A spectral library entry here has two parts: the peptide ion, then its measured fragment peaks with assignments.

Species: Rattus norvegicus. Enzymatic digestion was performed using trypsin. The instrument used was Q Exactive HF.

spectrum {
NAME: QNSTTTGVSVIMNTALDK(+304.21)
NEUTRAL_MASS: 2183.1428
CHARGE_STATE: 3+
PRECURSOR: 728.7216
m/z | RelativeIntensity | ion
110.071 | 81 | 
120.081 | 86 | 
136.076 | 47 | 
181.061 | 45 | 
185.092 | 54 | 
198.087 | 159 | int. NT-H2O
216.098 | 133 | int. NT
217.137 | 55 | 
226.082 | 101 | b2-NH3
226.119 | 44 | 
230.170 | 135 | 
233.180 | 43 | 
243.109 | 102 | b2
246.091 | 101 | int. MN
269.124 | 42 | 
300.192 | 47 | int. SVI
305.215 | 158 | whole tag
313.115 | 45 | b3-NH3
323.225 | 84 | 
329.128 | 148 | int. MNT-H2O
347.138 | 73 | int. MNT
388.288 | 77 | 
390.304 | 138 | 
396.151 | 68 | 
418.299 | 541 | 
451.320 | 740 | y1
479.190 | 68 | 
497.199 | 93 | 
517.367 | 817 | 
565.342 | 55 | 
566.347 | 999 | y2
580.237 | 48 | 
598.246 | 79 | 
655.268 | 74 | 
672.295 | 77 | b7-H2O
678.430 | 42 | 
679.431 | 865 | y3
683.442 | 53 | 
690.305 | 64 | b7
700.468 | 228 | 
750.468 | 503 | y4
771.363 | 75 | b8-H2O
772.348 | 75 | b8-NH3
789.373 | 73 | b8
830.398 | 44 | 
833.505 | 65 | y5-H2O
840.383 | 116 | 
841.370 | 63 | 
851.515 | 171 | y5
858.394 | 589 | b9-H2O
876.406 | 146 | b9
939.453 | 121 | 
940.439 | 62 | 
947.548 | 63 | y6-H2O
948.533 | 86 | y6-NH3
957.463 | 424 | b10-H2O
965.558 | 160 | y6
975.473 | 95 | b10
1070.546 | 140 | b11-H2O
1078.588 | 78 | y7-H2O
1079.575 | 95 | y7-NH3
1088.559 | 114 | b11
1096.600 | 86 | y7
1456.908 | 52 | 
}
Confidence: confident

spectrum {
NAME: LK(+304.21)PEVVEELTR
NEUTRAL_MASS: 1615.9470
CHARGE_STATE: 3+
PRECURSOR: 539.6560
m/z | RelativeIntensity | ion
110.071 | 81 | 
120.081 | 26 | 
158.092 | 24 | y1-NH3
171.149 | 27 | 
175.090 | 36 | 
175.119 | 115 | y1
181.061 | 24 | 
194.647 | 30 | 
199.071 | 24 | 
199.108 | 361 | int. PE-CO
201.123 | 29 | int. EV-CO
203.085 | 29 | 
227.066 | 21 | 
227.102 | 581 | int. PE
229.118 | 40 | int. EV
230.170 | 49 | 
245.077 | 21 | 
259.092 | 25 | int. EE
259.140 | 47 | y2-NH3
276.166 | 34 | y2
298.176 | 20 | 
305.214 | 299 | whole tag
323.225 | 31 | 
326.172 | 243 | int. PEV
353.145 | 24 | 
358.161 | 33 | int. VEE
372.224 | 26 | y3-NH3
388.288 | 276 | 
389.251 | 93 | y3
397.244 | 21 | 
425.239 | 32 | int. PEVV
433.310 | 30 | 
451.320 | 65 | 
457.229 | 21 | int. EVVE
461.304 | 999 | 
518.293 | 187 | y4
518.398 | 41 | a2
529.365 | 124 | b2-NH3
546.393 | 520 | b2
629.325 | 30 | y5-H2O
647.336 | 439 | y5
659.405 | 43 | int. K(+304.21)PE
746.404 | 748 | y6
772.490 | 32 | b4
827.457 | 30 | y7-H2O
845.472 | 906 | y7
883.622 | 25 | 
956.504 | 117 | y8-H2O
974.515 | 579 | y8
996.706 | 32 | 
1000.613 | 41 | 
1053.556 | 43 | y9-H2O
1071.568 | 393 | y9
1137.674 | 41 | 
1156.736 | 69 | 
1252.701 | 26 | 
1293.795 | 43 | 
1408.824 | 36 | 
1482.810 | 19 | 
1503.869 | 28 | y10
1507.889 | 22 | 
1553.846 | 30 | 
1638.936 | 20 | 
1709.968 | 27 | 
}
Confidence: confident

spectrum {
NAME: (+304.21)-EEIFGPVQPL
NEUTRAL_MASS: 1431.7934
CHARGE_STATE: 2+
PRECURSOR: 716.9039
m/z | RelativeIntensity | ion
110.071 | 101 | 
120.081 | 416 | F immonium
136.076 | 131 | 
155.081 | 198 | int. GP
159.092 | 108 | 
169.097 | 53 | 
169.133 | 282 | int. PV-CO
175.119 | 56 | 
183.149 | 49 | 
197.128 | 101 | int. PV
209.092 | 68 | 
226.155 | 67 | 
229.155 | 999 | y2
230.170 | 76 | 
253.191 | 60 | 
254.150 | 74 | int. GPV
305.214 | 99 | whole tag
323.225 | 66 | 
325.187 | 139 | int. PVQ
339.203 | 151 | y3-H2O
382.208 | 60 | int. GPVQ
434.257 | 180 | b1
440.283 | 104 | 
451.320 | 272 | 
490.294 | 145 | 
535.306 | 75 | a2
563.300 | 600 | b2
564.403 | 55 | 
589.363 | 320 | 
628.316 | 63 | 
637.399 | 58 | 
648.389 | 194 | a3
658.373 | 92 | b3-H2O
664.436 | 80 | 
676.384 | 826 | b3
692.315 | 63 | 
702.446 | 136 | 
741.401 | 141 | 
771.467 | 113 | 
786.371 | 90 | 
789.478 | 66 | 
795.456 | 134 | a4
805.392 | 76 | 
823.452 | 645 | b4
854.484 | 53 | 
860.557 | 50 | 
880.473 | 643 | b5
881.476 | 659 | b5 iso1
888.489 | 103 | 
900.513 | 54 | 
915.412 | 60 | 
918.525 | 128 | 
941.515 | 72 | 
987.558 | 56 | 
1048.601 | 194 | a7
1055.559 | 94 | 
1076.595 | 241 | b7
1093.622 | 93 | 
1205.657 | 132 | 
1214.683 | 108 | 
1293.714 | 101 | 
1327.768 | 59 | 
1406.799 | 67 | 
1410.806 | 126 | 
}
Confidence: fairly confident
Alternative assignments: (+304.21)-EEIFGPVQPI | doubtful

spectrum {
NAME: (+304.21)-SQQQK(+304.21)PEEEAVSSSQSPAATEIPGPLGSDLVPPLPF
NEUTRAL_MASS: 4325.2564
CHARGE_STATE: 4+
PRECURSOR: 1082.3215
m/z | RelativeIntensity | ion
169.097 | 37 | int. PA
183.149 | 37 | 
195.113 | 52 | int. PP
240.134 | 39 | int. PAA
263.139 | 440 | y2
308.197 | 224 | int. PPL
323.172 | 63 | 
337.223 | 44 | 
365.218 | 54 | int. IPGP
375.223 | 35 | 
422.240 | 34 | int. PGPLG
452.215 | 46 | 
470.225 | 87 | int. PAATE
472.280 | 62 | 
491.261 | 36 | 
509.272 | 58 | int. PGPLGS
560.284 | 41 | 
570.329 | 999 | y5
578.293 | 42 | 
583.309 | 46 | int. PAATEI
606.289 | 64 | 
624.299 | 184 | 
709.389 | 74 | 
719.373 | 65 | 
737.384 | 165 | 
749.449 | 64 | 
776.423 | 53 | b4
808.457 | 98 | 
818.441 | 56 | 
836.451 | 389 | 
846.501 | 166 | 
944.555 | 190 | 
1143.644 | 76 | 
1208.724 | 419 | b5
1275.688 | 34 | 
1433.817 | 74 | 
1563.864 | 76 | b8
1692.905 | 128 | b9
1763.941 | 303 | b10
1863.010 | 499 | b11
1932.033 | 50 | b12-H2O
1950.043 | 176 | b12
2019.064 | 88 | b13-H2O
2037.075 | 78 | b13
2106.093 | 92 | b14-H2O
2124.108 | 92 | b14
2141.134 | 39 | 
2224.171 | 45 | a15
2234.155 | 132 | b15-H2O
2252.165 | 226 | b15
2295.210 | 45 | 
2303.170 | 39 | 
2311.203 | 66 | a16
2321.184 | 210 | b16-H2O
2339.197 | 518 | b16
2489.272 | 40 | b18-H2O
2507.288 | 133 | b18
2578.325 | 111 | b19
2661.360 | 50 | b20-H2O
2679.373 | 62 | b20
2790.403 | 90 | b21-H2O
2808.411 | 182 | b21
2903.488 | 45 | b22-H2O
2921.499 | 114 | b22
}
Confidence: confident

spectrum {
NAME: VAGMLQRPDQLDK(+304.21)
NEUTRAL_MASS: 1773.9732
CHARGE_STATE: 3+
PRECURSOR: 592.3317
m/z | RelativeIntensity | ion
110.071 | 170 | 
113.071 | 76 | 
120.081 | 61 | 
143.118 | 603 | a2
161.074 | 42 | 
171.113 | 385 | b2
175.119 | 37 | 
228.134 | 382 | b3
230.170 | 100 | 
260.106 | 63 | int. AGM
305.214 | 113 | whole tag
323.225 | 107 | 
341.145 | 38 | int. PDQ
388.288 | 58 | 
451.320 | 316 | y1
497.246 | 64 | int. QRPD
534.284 | 63 | 
538.351 | 40 | 
565.345 | 123 | 
566.347 | 270 | y2
579.825 | 36 | y7-NH3++
586.312 | 56 | 
610.330 | 97 | 
657.350 | 47 | 
679.430 | 100 | y3
698.332 | 37 | 
738.389 | 47 | 
790.462 | 79 | y4-NH3
798.392 | 252 | 
807.489 | 128 | y4
853.415 | 56 | 
869.429 | 173 | 
926.452 | 77 | 
966.501 | 74 | 
968.497 | 59 | b9
997.487 | 46 | 
1019.568 | 166 | y6
1096.553 | 37 | b10
1096.620 | 48 | 
1130.585 | 56 | 
1147.608 | 132 | 
1154.562 | 187 | 
1172.574 | 64 | 
1175.670 | 133 | y7
1209.707 | 43 | 
1225.599 | 88 | 
1256.675 | 99 | 
1260.690 | 232 | 
1284.714 | 50 | 
1286.703 | 101 | y8-NH3
1303.728 | 372 | y8
1389.727 | 45 | 
1399.786 | 56 | y9-NH3
1416.812 | 607 | y9
1431.730 | 93 | 
1443.736 | 162 | 
1448.753 | 703 | 
1515.774 | 119 | 
1519.790 | 349 | 
1547.852 | 167 | y10
1587.847 | 48 | y11-NH3
1604.873 | 999 | y11
1618.944 | 48 | 
1675.910 | 673 | y12
}
Confidence: confident

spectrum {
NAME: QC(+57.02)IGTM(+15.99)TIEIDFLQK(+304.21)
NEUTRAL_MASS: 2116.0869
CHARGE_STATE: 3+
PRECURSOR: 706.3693
m/z | RelativeIntensity | ion
120.081 | 943 | F immonium
187.144 | 57 | int. TI-CO
197.128 | 100 | int. TI-H2O
215.139 | 78 | int. TI
225.123 | 86 | int. IE-H2O
229.118 | 75 | int. ID
230.170 | 89 | 
233.165 | 91 | 
235.108 | 112 | int. DF-CO
242.150 | 45 | int. LQ
243.134 | 80 | int. IE
249.090 | 38 | int. TM(+15.99)
263.103 | 75 | int. DF
272.070 | 91 | b2-NH3
281.188 | 130 | 
289.097 | 83 | b2
305.214 | 120 | whole tag
340.150 | 124 | int. EID-H2O
358.161 | 73 | int. EID
376.187 | 46 | int. IDF
385.154 | 45 | b3-NH3
388.288 | 85 | 
389.149 | 50 | 
402.181 | 51 | b3
450.317 | 56 | 
451.320 | 987 | y1
502.233 | 81 | 
525.212 | 87 | 
542.239 | 46 | b5-H2O
543.222 | 44 | b5-NH3
560.249 | 46 | b5
561.370 | 118 | y2-H2O
562.352 | 560 | y2-NH3
578.376 | 61 | 
579.379 | 999 | y2
605.394 | 72 | 
657.426 | 41 | 
672.248 | 85 | 
689.274 | 118 | b6-H2O
692.463 | 405 | y3
766.442 | 63 | 
772.312 | 111 | 
773.295 | 126 | 
779.374 | 42 | 
790.321 | 423 | b7-H2O
808.333 | 327 | b7
839.531 | 149 | y4
857.401 | 73 | 
875.410 | 126 | 
879.526 | 56 | 
886.380 | 77 | 
893.422 | 82 | a8
903.404 | 227 | b8-H2O
921.415 | 134 | b8
954.558 | 157 | y5
1032.447 | 186 | b9-H2O
1050.459 | 198 | b9
1067.642 | 39 | y6
1196.559 | 50 | 
1196.683 | 43 | y7
1260.560 | 93 | b11-H2O
1278.570 | 87 | b11
1482.793 | 50 | 
1710.905 | 46 | 
}
Confidence: confident